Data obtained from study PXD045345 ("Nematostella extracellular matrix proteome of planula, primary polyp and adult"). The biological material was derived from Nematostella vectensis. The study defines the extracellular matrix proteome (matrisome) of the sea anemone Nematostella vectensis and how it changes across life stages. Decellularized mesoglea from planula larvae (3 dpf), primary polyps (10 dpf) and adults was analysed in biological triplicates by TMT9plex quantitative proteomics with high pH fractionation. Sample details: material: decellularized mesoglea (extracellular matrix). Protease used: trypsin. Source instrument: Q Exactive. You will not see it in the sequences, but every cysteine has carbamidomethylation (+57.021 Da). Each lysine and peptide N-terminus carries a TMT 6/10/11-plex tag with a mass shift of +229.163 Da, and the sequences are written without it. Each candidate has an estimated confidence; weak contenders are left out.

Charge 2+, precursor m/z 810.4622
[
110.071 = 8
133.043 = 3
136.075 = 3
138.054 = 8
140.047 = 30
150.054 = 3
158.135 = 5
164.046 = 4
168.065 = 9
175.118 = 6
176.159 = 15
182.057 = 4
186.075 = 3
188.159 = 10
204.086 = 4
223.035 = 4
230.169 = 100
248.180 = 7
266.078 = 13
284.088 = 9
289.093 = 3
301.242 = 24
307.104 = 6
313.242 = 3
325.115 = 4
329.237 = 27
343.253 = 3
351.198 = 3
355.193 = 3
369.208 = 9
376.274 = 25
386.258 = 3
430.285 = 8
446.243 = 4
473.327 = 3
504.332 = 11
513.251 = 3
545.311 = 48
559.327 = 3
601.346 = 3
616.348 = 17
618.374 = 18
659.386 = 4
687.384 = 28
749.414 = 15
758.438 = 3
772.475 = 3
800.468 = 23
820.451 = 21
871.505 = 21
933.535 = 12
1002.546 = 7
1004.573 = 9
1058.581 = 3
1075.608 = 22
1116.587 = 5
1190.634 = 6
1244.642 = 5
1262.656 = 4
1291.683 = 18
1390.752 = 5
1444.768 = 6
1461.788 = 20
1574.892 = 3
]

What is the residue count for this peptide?
11 residues.

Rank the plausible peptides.
1. VTDAALAMNQK (prob. 99%)

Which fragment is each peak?
230.169 [whole tag] | 301.242 [a1+] | 329.237 [b1+] | 376.274 [y1+] | 430.285 [b2+] | 504.332 [y2+] | 545.311 [b3+] | 601.346 [y3-NH3+] | 616.348 [b4+] | 618.374 [y3+] | 659.386 [a5+] | 687.384 [b5+] | 749.414 [y4+] | 772.475 [a6+] | 800.468 [b6+] | 820.451 [y5+] | 871.505 [b7+] | 933.535 [y6+] | 1002.546 [b8+] | 1004.573 [y7+] | 1058.581 [y8-NH3+] | 1075.608 [y8+] | 1116.587 [b9+] | 1190.634 [y9+] | 1244.642 [b10+] | 1291.683 [y10+]